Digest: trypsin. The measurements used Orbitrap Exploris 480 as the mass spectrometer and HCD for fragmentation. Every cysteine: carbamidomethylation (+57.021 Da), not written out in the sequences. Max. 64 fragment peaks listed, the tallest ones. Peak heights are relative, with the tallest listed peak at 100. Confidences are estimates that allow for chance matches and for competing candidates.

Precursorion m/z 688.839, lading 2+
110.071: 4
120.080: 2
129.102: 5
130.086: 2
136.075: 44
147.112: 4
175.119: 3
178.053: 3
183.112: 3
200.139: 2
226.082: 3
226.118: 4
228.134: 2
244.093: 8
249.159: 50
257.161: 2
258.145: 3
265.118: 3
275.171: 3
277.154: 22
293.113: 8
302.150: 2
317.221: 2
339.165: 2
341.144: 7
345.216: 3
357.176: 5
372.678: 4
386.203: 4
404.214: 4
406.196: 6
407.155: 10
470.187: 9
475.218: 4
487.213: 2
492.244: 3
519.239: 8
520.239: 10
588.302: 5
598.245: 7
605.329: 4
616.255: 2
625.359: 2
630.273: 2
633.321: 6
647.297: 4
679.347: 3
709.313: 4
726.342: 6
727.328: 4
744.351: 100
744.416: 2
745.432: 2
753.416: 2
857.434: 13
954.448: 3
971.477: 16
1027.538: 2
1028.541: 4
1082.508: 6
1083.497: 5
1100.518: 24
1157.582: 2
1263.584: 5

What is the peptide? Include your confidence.
1) LYENLPQDEQK (prob. 0.99)

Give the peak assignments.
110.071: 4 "unknown"
120.080: 2 "unknown"
129.102: 5 "y1-18"
130.086: 2 "y1-17"
136.075: 44 "immonium Y"
147.112: 4 "y1"
175.119: 3 "unknown"
178.053: 3 "unknown"
183.112: 3 "unknown"
200.139: 2 "int. NL-28"
226.082: 3 "int. EN-18"
226.118: 4 "int. PQ"
228.134: 2 "int. NL"
244.093: 8 "int. EN"
249.159: 50 "a2"
257.161: 2 "y2-18"
258.145: 3 "y2-17"
265.118: 3 "int. YE-28"
275.171: 3 "y2"
277.154: 22 "b2"
293.113: 8 "int. YE"
302.150: 2 "unknown"
317.221: 2 "unknown"
339.165: 2 "int. ENL-18"
341.144: 7 "int. PQD"
345.216: 3 "unknown"
357.176: 5 "int. ENL"
372.678: 4 "y6(2+)"
386.203: 4 "y3-18"
404.214: 4 "y3"
406.196: 6 "b3"
407.155: 10 "int. YEN"
470.187: 9 "int. PQDE"
475.218: 4 "unknown"
487.213: 2 "unknown"
492.244: 3 "a4"
519.239: 8 "y4"
520.239: 10 "b4"
588.302: 5 "unknown"
598.245: 7 "int. PQDEQ"
605.329: 4 "a5"
616.255: 2 "unknown"
625.359: 2 "unknown"
630.273: 2 "y5-17"
633.321: 6 "b5"
647.297: 4 "y5"
679.347: 3 "unknown"
709.313: 4 "unknown"
726.342: 6 "y6-18"
727.328: 4 "y6-17"
744.351: 100 "y6"
744.416: 2 "unknown"
745.432: 2 "unknown"
753.416: 2 "unknown"
857.434: 13 "y7"
954.448: 3 "y8-17"
971.477: 16 "y8"
1027.538: 2 "unknown"
1028.541: 4 "unknown"
1082.508: 6 "y9-18"
1083.497: 5 "y9-17"
1100.518: 24 "y9"
1157.582: 2 "unknown"
1263.584: 5 "y10"